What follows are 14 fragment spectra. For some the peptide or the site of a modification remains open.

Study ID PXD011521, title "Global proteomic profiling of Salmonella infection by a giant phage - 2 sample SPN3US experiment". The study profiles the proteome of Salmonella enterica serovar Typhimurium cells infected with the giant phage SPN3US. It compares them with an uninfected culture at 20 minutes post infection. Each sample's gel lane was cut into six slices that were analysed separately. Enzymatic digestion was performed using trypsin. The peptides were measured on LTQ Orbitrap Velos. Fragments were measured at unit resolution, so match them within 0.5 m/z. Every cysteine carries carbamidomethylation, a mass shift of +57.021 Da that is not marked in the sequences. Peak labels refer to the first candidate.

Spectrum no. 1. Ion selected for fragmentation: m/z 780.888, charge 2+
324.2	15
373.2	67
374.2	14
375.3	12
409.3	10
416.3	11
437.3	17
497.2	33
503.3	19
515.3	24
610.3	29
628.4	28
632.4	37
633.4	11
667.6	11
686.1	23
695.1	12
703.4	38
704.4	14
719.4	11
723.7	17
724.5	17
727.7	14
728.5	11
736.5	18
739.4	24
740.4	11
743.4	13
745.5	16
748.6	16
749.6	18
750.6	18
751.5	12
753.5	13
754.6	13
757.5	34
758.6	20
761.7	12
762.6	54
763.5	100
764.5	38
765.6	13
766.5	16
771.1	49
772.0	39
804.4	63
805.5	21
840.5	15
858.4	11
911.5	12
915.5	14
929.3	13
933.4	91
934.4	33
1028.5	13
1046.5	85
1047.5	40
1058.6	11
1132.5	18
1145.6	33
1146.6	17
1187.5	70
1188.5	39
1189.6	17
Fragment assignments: 375.3 (y3), 416.3 (b5), 497.2 (b6-H2O), 503.3 (y4), 515.3 (b6), 610.3 (b7-H2O), 628.4 (b7), 632.4 (y5), 633.4 (y5 iso1), 703.4 (y6), 704.4 (y6 iso1), 739.4 (b8-H2O), 740.4 (b8-H2O iso1), 745.5 (y14 2+), 757.5 (b8), 758.6 (b8 iso1), 804.4 (y7), 805.5 (y7 iso1), 840.5 (b9-H2O), 858.4 (b9), 911.5 (b10-H2O), 915.5 (y8-H2O), 933.4 (y8), 934.4 (y8 iso1), 1028.5 (y9-H2O), 1046.5 (y9), 1047.5 (y9 iso1), 1058.6 (b11), 1145.6 (y10), 1146.6 (y10 iso1)
Proposed sequence: ATGGEVLETAEQVEK
Confidence: firm, 99%
Neutral mass: 1559.761 Da

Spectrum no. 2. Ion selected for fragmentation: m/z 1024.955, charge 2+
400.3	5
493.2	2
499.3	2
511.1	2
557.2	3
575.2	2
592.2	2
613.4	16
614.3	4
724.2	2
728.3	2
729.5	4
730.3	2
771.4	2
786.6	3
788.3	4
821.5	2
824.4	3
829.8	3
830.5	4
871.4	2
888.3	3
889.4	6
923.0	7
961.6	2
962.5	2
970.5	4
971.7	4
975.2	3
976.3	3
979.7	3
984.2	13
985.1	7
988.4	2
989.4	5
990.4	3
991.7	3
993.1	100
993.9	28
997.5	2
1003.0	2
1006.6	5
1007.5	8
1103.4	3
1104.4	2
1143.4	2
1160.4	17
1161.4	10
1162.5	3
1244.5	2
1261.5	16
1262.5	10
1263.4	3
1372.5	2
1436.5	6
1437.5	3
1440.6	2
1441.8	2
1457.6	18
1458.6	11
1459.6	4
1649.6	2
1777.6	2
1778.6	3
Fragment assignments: 400.3 (y3), 499.3 (y4), 575.2 (b6-NH3), 592.2 (b6), 613.4 (y5), 614.3 (y5 iso1), 728.3 (y6), 729.5 (y13 2+), 771.4 (b8-NH3), 786.6 (y14 2+), 788.3 (b8), 829.8 (y15 2+), 888.3 (y7), 889.4 (b9), 923.0 (y17 2+), 989.4 (y8), 990.4 (y8 iso1), 1103.4 (y9), 1104.4 (y9 iso1), 1160.4 (y10), 1244.5 (y11-NH3), 1261.5 (y11), 1262.5 (y11 iso1), 1436.5 (b14), 1437.5 (b14 iso1), 1440.6 (y13-NH3), 1441.8 (y13-NH3 iso1), 1457.6 (y13), 1458.6 (y13 iso1), 1649.6 (b16), 1777.6 (b17), 1778.6 (b17 iso1)
Proposed sequence: GM[+15.9949]GESNPVTGNTCDNVKPR
Confidence: firm, 99%
Neutral mass: 2047.895 Da

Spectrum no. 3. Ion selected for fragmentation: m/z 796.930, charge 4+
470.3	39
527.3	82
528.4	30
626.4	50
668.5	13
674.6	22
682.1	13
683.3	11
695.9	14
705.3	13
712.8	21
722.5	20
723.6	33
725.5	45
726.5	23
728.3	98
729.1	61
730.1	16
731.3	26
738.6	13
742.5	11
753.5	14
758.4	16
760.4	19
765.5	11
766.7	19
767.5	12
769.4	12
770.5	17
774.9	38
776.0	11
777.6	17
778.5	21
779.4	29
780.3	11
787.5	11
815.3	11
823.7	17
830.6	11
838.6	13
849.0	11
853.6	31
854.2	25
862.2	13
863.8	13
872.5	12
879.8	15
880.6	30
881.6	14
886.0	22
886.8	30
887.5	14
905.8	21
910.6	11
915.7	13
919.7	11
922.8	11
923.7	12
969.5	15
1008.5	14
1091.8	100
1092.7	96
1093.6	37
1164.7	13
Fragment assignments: 470.3 (y4), 527.3 (y5), 528.4 (y5 iso1), 626.4 (y6), 725.5 (y7), 726.5 (y7 iso1), 838.6 (y8)
Proposed sequence: IYDTSSQPLSQILSQVQQDGASIVVGPLLK
Confidence: tentative, 60%
Neutral mass: 3183.691 Da

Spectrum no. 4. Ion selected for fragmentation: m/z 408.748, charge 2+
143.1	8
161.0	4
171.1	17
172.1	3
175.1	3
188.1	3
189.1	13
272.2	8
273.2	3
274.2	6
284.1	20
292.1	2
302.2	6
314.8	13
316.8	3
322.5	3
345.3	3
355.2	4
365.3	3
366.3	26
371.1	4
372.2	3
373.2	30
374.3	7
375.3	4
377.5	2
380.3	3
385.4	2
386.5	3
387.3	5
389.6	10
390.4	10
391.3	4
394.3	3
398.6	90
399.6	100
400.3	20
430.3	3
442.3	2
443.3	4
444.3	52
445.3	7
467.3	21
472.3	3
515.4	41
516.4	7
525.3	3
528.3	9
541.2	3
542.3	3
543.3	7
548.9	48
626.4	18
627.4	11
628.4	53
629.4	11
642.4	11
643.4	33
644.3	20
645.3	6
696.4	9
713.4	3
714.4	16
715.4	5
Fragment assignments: 161.0 (a2), 171.1 (b2-H2O), 175.1 (y1), 189.1 (b2), 284.1 (b3-H2O), 302.2 (b3), 314.8 (y6 2+), 345.3 (a4), 355.2 (b4-H2O), 373.2 (b4), 374.3 (b4 iso1), 387.3 (y3), 399.6 (p-H2O 2+), 430.3 (b5), 444.3 (y4), 445.3 (y4 iso1), 515.4 (y5), 516.4 (y5 iso1), 525.3 (b6-H2O), 543.3 (b6), 628.4 (y6), 629.4 (y6 iso1), 642.4 (b7)
Proposed sequence: STLAGIVR
Confidence: firm, 99%
Neutral mass: 815.481 Da

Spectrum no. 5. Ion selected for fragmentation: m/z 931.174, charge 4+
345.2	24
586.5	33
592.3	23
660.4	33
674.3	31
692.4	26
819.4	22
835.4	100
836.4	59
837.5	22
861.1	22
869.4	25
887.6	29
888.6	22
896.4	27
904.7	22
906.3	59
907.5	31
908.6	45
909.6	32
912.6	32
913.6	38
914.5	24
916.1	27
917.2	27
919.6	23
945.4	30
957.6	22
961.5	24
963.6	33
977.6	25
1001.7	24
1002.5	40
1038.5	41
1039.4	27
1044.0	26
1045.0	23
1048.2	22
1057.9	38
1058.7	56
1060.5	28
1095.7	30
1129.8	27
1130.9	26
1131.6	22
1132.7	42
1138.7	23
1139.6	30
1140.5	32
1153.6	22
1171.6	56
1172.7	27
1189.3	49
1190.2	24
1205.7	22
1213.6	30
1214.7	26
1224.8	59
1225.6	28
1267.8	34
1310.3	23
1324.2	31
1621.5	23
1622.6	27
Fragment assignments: 592.3 (y5), 835.4 (y8), 836.4 (y8 iso1), 861.1 (b15 2+), 906.3 (y9), 907.5 (y9 iso1), 945.4 (y18 2+), 977.6 (y10), 1001.7 (y19 2+), 1038.5 (b9), 1039.4 (b9 iso1), 1048.2 (b18 2+), 1139.6 (b10), 1213.6 (b21-H2O 2+)
Proposed sequence: YDANNIYLATTYSETLNM[+15.9949]TTFGEDAAGDAFIANK
Confidence: tentative, 55%
Runners-up: YDANNIYLATTYSETLNMTTFGEDSAGDAFIANK - speculative, 30%
The fragments do not clearly separate these candidates.
Neutral mass: 3720.667 Da

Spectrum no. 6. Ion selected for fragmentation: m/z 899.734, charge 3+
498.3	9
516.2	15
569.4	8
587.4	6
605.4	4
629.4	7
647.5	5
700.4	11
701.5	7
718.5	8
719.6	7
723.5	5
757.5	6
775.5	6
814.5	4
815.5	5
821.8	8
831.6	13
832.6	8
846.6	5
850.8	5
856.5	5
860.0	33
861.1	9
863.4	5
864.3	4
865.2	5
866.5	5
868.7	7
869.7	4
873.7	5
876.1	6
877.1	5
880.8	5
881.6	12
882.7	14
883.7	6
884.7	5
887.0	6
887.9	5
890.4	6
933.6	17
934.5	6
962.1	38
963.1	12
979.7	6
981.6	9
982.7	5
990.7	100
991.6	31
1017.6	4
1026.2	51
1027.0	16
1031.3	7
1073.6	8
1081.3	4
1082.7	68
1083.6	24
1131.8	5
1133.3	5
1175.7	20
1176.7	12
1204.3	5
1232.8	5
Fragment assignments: 498.3 (y4), 516.2 (b5-H2O), 569.4 (y5), 629.4 (b6-H2O), 647.5 (b6), 700.4 (b7-H2O), 718.5 (b7), 723.5 (y14 2+), 757.5 (b8-H2O), 775.5 (b8), 814.5 (b9-H2O), 831.6 (y16 2+), 860.0 (y17 2+), 933.6 (y18 2+), 962.1 (y19 2+), 979.7 (b10), 981.6 (y20-H2O 2+), 990.7 (y20 2+), 1026.2 (y21 2+), 1073.6 (y22-H2O 2+), 1082.7 (y22 2+), 1175.7 (y24 2+)
Proposed sequence: SFISVIAGGFGTDGSSTGDDQEAGEHR
Confidence: good, 90%
Neutral mass: 2696.180 Da

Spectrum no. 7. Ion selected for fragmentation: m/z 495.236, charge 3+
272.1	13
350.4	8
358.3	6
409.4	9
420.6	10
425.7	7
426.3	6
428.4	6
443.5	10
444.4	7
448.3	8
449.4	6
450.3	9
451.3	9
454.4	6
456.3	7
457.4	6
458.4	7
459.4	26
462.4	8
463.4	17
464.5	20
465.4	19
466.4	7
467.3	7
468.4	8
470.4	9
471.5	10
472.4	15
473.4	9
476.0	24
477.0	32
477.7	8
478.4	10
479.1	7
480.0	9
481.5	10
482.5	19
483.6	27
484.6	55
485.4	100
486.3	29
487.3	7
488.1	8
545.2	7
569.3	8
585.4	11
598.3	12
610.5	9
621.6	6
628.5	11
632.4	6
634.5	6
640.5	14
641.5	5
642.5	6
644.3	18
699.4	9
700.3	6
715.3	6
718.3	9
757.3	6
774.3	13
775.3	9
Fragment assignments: 272.1 (y2), 470.4 (y8 2+), 484.6 (y4), 545.2 (b5), 598.3 (y5), 644.3 (b6), 757.3 (b7)
Proposed sequence: AQTDEVLENPDPR
Confidence: good, 90%
Neutral mass: 1482.686 Da

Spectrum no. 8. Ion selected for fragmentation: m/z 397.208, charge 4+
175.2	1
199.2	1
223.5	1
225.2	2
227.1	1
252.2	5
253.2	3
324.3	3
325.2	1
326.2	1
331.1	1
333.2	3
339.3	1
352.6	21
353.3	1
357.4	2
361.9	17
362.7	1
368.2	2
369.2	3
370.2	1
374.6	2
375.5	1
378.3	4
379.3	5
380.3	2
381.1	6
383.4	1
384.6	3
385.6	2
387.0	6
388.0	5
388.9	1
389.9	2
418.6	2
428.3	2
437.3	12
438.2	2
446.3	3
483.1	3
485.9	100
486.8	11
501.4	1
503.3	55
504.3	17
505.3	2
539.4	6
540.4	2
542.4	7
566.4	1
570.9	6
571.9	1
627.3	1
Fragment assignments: 252.2 (y4 2+), 333.2 (y2), 361.9 (b10 3+), 437.3 (b8 2+), 446.3 (y3), 485.9 (b9 2+), 503.3 (y4), 504.3 (y4 iso1), 542.4 (b10 2+), 570.9 (b11 2+)
Proposed sequence: GHQHANLDPLGLWK
Confidence: good, 90%
Neutral mass: 1584.803 Da

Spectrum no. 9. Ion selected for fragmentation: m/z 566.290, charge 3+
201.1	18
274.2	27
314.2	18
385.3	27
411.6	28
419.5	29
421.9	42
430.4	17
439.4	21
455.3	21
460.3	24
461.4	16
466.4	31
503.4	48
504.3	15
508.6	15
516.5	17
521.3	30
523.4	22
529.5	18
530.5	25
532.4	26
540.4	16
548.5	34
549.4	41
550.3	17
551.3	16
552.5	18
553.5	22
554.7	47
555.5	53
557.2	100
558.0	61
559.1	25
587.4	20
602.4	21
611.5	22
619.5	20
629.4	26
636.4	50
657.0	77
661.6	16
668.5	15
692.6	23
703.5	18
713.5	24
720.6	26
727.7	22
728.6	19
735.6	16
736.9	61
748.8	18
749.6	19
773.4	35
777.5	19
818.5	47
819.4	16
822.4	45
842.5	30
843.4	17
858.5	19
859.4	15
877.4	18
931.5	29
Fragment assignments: 201.1 (b2), 274.2 (y2), 314.2 (b3), 385.3 (b4), 421.9 (y7 2+), 460.3 (y4), 553.5 (b6), 619.5 (b12 2+), 657.0 (y12 2+), 692.6 (y13 2+), 703.5 (b14-H2O 2+), 842.5 (y7), 843.4 (y7 iso1)
Proposed sequence: AELAPAQSSPWVADVR
Confidence: firm, 99%
Neutral mass: 1695.848 Da

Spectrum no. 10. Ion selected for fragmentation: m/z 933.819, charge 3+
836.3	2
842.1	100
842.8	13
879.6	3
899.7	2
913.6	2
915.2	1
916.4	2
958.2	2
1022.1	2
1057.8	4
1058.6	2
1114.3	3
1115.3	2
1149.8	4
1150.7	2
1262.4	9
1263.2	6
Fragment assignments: 842.1 (y25 3+), 879.6 (y26 3+), 1057.8 (y21 2+), 1114.3 (y22 2+), 1149.8 (y23 2+), 1262.4 (y25 2+)
Proposed sequence: YIPQAIAQGVAAIIAEAKDEASDGEIR
Confidence: good, 90%
Neutral mass: 2798.435 Da

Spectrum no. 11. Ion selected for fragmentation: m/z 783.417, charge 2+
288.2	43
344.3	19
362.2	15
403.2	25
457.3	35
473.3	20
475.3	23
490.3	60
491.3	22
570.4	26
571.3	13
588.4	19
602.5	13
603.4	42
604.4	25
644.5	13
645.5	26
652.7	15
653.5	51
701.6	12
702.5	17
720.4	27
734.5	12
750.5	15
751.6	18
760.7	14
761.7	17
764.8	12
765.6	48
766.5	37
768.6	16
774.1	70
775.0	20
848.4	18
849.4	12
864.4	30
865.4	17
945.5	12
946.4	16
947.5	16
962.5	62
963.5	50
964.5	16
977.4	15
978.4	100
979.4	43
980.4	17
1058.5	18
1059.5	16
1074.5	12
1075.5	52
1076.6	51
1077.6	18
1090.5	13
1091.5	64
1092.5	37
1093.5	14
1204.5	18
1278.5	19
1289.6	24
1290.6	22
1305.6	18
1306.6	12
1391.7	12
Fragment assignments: 288.2 (y2), 362.2 (b3), 403.2 (y3), 457.3 (b4-H2O), 475.3 (b4), 490.3 (y4), 491.3 (y4 iso1), 570.4 (b5-H2O), 571.3 (b5-H2O iso1), 588.4 (b5), 603.4 (y5), 653.5 (y11 2+), 702.5 (b6), 750.5 (y6), 774.1 (p-H2O 2+), 864.4 (y7), 865.4 (y7 iso1), 945.5 (b8-H2O), 946.4 (b8-NH3), 978.4 (y8), 979.4 (y8 iso1), 1058.5 (b9-H2O), 1074.5 (y9-NH3), 1091.5 (y9), 1092.5 (y9 iso1), 1204.5 (y10), 1278.5 (b11), 1305.6 (y11), 1306.6 (y11 iso1), 1391.7 (b12)
Proposed sequence: FITIINNM[+15.9949]LSDIR
Confidence: firm, 99%
Neutral mass: 1564.819 Da

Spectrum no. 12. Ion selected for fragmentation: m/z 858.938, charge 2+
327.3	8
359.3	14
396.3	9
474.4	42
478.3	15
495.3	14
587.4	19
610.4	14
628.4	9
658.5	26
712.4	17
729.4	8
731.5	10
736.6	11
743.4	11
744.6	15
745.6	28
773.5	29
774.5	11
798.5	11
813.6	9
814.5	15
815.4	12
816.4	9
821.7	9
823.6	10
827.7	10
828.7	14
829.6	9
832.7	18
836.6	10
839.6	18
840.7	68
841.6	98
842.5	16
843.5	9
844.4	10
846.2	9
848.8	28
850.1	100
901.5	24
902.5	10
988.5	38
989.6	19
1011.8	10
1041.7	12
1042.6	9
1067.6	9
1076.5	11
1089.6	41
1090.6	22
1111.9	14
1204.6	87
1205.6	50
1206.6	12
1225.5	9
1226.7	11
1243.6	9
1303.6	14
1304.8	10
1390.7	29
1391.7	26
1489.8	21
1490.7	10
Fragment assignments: 327.3 (b3), 359.3 (y3), 396.3 (b4-H2O), 474.4 (y4), 495.3 (b5-H2O), 587.4 (y5), 610.4 (b6-H2O), 628.4 (b6), 658.5 (y6), 712.4 (b7-NH3), 729.4 (b7), 745.6 (y14 2+), 773.5 (y7), 774.5 (y7 iso1), 798.5 (b8-H2O), 850.1 (p-H2O 2+), 901.5 (y8), 902.5 (y8 iso1), 988.5 (y9), 989.6 (y9 iso1), 1089.6 (y10), 1090.6 (y10 iso1), 1204.6 (y11), 1205.6 (y11 iso1), 1226.7 (b12-NH3), 1243.6 (b12), 1303.6 (y12), 1304.8 (y12 iso1), 1390.7 (y13), 1391.7 (y13 iso1), 1489.8 (y14), 1490.7 (y14 iso1)
Proposed sequence: QVVSVDTSQDALDIAR
Confidence: firm, 99%
Neutral mass: 1715.861 Da

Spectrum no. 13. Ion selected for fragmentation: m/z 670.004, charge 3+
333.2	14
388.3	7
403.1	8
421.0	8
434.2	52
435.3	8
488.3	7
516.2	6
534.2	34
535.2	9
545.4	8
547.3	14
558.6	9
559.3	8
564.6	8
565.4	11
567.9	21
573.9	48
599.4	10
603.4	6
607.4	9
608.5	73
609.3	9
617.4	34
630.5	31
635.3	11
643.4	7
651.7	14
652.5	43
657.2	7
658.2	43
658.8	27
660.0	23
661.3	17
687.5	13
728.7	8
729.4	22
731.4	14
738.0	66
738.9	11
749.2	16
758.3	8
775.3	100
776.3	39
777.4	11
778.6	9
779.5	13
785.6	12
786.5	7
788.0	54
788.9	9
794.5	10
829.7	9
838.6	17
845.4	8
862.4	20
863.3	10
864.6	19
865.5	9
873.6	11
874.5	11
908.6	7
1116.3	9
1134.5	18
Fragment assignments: 333.2 (y3), 388.3 (y7 2+), 403.1 (b4-H2O), 421.0 (b4), 488.3 (y9 2+), 516.2 (b5-H2O), 534.2 (b5), 535.2 (b5 iso1), 545.4 (y10 2+), 567.9 (b11 2+), 573.9 (y11 2+), 608.5 (b12-H2O 2+), 617.4 (b12 2+), 630.5 (y12 2+), 635.3 (b6), 658.8 (b13-H2O 2+), 687.5 (y13 2+), 738.0 (y14 2+), 749.2 (b7), 758.3 (y7-NH3), 775.3 (y7), 776.3 (y7 iso1), 794.5 (y15 2+), 838.6 (b16 2+), 845.4 (b8-NH3), 862.4 (b8), 863.3 (b8 iso1), 873.6 (y17 2+), 874.5 (y8), 908.6 (b18-H2O 2+), 1134.5 (b11)
Proposed sequence: FDSAITNLGNTVTNLNSAR
Confidence: firm, 99%
Neutral mass: 2006.990 Da

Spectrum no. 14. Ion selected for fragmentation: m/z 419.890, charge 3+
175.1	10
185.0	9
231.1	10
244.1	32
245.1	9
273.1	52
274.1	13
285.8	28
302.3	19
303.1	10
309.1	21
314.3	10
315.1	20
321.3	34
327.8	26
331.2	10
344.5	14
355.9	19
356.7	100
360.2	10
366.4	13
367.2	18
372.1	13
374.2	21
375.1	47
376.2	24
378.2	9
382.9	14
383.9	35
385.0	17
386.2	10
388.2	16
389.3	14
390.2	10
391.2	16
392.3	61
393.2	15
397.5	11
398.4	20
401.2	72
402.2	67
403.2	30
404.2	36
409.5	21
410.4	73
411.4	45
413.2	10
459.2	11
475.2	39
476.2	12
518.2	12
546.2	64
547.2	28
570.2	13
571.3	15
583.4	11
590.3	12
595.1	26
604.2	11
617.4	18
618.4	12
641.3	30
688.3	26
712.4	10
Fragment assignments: 285.8 (b5 2+), 309.1 (y7 2+), 321.3 (b6 2+), 356.7 (b7 2+), 392.3 (b8 2+), 404.2 (y4), 475.2 (y5), 476.2 (y5 iso1), 546.2 (y6), 547.2 (y6 iso1), 570.2 (b5), 617.4 (y7), 641.3 (b6), 688.3 (y8), 712.4 (b7)
Proposed sequence: RGEVQAAAAADAK
Confidence: good, 90%
Neutral mass: 1256.648 Da